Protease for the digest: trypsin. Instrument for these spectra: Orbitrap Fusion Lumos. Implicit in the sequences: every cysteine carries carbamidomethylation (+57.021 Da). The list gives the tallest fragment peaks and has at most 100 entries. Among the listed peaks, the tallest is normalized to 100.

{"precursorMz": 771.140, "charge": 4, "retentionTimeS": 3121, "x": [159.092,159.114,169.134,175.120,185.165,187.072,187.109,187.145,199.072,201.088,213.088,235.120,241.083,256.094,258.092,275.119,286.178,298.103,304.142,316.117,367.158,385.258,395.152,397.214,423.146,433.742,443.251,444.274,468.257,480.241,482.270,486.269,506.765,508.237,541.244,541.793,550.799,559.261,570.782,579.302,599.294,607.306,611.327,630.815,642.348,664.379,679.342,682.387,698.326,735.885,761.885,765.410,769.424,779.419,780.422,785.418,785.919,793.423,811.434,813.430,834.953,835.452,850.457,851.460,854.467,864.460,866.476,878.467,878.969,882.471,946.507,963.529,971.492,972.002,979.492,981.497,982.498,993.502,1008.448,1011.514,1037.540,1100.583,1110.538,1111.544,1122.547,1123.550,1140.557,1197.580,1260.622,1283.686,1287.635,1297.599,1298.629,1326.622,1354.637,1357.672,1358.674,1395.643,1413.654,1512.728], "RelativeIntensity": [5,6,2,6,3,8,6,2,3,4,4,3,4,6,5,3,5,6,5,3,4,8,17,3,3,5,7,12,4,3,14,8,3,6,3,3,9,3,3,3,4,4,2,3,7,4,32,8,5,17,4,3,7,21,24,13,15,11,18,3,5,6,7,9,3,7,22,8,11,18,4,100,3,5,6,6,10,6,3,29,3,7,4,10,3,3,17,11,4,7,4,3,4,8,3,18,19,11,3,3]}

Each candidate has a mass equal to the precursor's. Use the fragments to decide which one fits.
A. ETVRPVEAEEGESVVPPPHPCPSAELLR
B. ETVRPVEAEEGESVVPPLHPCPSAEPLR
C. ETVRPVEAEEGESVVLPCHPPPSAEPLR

The answer is ETVRPVEAEEGESVVLPCHPPPSAEPLR, option C.

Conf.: 0.99
Matched peaks:
159.114 internal-SV-CO
175.120 y(1)
187.072 internal-EG
187.109 internal-SV
201.088 internal-EA
213.088 b(2)-H2O
235.120 internal-HP
258.092 internal-PC
286.178 internal-SVV
298.103 internal-EEG-H2O
316.117 internal-EEG
385.258 y(3)
395.152 internal-PCH
397.214 b(7)-H2O(2+)
433.742 y(8)(2+)
468.257 b(4)-H2O
482.270 y(9)(2+)
486.269 b(4)
508.237 internal-LPCH
541.793 y(10)-H2O(2+)
550.799 y(10)(2+)
570.782 b(10)(2+)
599.294 b(11)(2+)
630.815 y(11)(2+)
664.379 b(6)-H2O
679.342 y(12)(2+)
682.387 b(6)
698.326 b(13)-H2O(2+)
735.885 y(13)(2+)
769.424 y(7)
785.418 y(14)(2+)
785.919 y(14)(2+) M+1
793.423 b(7)-H2O
811.434 b(7)
834.953 y(15)(2+)
835.452 y(15)(2+) M+1
864.460 b(8)-H2O
866.476 y(8)
878.467 y(16)(2+)
878.969 y(16)(2+) M+1
882.471 b(8)
946.507 y(9)-NH3
963.529 y(9)
971.492 y(18)(2+)
993.502 b(9)-H2O
1011.514 b(9)
1100.583 y(10)
1122.547 b(10)-H2O
1123.550 b(10)-H2O M+1
1140.557 b(10)
1197.580 b(11)
1260.622 y(11)
1298.629 a(12)
1326.622 b(12)
1357.672 y(12)
1358.674 y(12) M+1
1395.643 b(13)-H2O
1413.654 b(13)
1512.728 b(14)